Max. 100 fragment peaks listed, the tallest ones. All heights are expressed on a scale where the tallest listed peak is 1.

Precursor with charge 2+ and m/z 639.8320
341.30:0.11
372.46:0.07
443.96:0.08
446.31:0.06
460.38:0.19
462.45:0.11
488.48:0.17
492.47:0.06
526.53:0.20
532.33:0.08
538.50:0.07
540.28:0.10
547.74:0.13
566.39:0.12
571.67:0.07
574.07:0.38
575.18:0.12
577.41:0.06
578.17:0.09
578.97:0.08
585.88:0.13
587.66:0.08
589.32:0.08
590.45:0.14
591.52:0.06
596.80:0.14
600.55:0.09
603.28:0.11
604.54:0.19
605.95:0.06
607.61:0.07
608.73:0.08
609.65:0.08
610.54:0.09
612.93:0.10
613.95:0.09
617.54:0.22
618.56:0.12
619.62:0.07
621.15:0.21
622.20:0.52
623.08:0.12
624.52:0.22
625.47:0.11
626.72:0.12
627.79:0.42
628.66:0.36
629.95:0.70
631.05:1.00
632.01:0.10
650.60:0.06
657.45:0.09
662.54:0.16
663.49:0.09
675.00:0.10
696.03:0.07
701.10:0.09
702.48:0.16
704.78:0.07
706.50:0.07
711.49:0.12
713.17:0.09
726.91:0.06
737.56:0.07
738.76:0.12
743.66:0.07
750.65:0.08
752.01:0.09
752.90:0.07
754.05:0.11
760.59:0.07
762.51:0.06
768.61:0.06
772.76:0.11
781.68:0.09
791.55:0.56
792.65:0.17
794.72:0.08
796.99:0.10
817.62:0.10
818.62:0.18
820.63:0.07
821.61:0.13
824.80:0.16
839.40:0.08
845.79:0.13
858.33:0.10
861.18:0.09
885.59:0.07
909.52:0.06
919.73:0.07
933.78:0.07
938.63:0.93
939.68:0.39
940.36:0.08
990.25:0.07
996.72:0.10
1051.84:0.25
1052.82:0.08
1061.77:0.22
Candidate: AGVLFESLEDAK
Estimated confidence: firm, 99%
Modifications: none
Elemental formula: C57H91N13O20
Precursor error: -0.7 ppm
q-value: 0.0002
Taxon: Selaginella moellendorffii
Precursor neutral mass: 1277.649 Da
Stretches of unproven order: G2-V3, S7-L8, E9-D10, A11-K12
Interpreted peaks: {"462.45": "y4+", "662.54": "y6+", "791.55": "y7+", "938.63": "y8+", "1051.84": "y9+", "526.53": "y9++", "604.54": "y11++", "341.30": "b4+", "488.48": "b5+", "617.54": "b6+", "817.62": "b8+", "1061.77": "b10+", "631.05": "p-H2O++", "663.49": "y6+ M+1", "792.65": "y7+ M+1", "939.68": "y8+ M+1", "1052.82": "y9+ M+1"}

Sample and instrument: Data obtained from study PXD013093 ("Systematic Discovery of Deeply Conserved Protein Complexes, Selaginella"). Organism of origin: Selaginella moellendorffii. Sample conditions: run type: fraction series; material: green tissue; extract: native protein extract, size exclusion chromatography; fraction: SEC fraction 03. Enzyme: trypsin. What were the spectra measured on? Orbitrap Fusion Lumos. The fragment scans are low resolution (about ±0.5 m/z).